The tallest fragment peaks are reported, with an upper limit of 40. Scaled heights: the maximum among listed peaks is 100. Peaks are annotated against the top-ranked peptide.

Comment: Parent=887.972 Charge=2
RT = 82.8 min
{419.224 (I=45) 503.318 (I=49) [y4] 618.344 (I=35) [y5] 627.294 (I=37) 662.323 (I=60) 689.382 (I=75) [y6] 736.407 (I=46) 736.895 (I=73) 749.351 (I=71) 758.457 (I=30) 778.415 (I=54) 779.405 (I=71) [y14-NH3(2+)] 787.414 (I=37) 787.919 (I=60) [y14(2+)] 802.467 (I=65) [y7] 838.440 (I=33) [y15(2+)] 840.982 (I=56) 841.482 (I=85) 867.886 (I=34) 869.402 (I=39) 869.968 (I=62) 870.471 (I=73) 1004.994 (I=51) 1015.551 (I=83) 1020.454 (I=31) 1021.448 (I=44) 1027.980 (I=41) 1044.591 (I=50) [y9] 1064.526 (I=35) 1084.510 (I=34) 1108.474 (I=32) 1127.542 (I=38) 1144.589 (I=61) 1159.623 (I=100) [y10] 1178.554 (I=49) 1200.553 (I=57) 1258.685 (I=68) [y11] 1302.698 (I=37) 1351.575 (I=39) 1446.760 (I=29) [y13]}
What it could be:
1. VTQSTVDEIIADLDKK	99%
Modifications: none
Elemental formula: C76H131N19O29
Share of listed intensity explained: 31%
Neutral mass: 1773.929 Da

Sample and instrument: The proteins were cleaved with trypsin. Fragmentation by CID; spectra measured on LTQ Orbitrap Velos.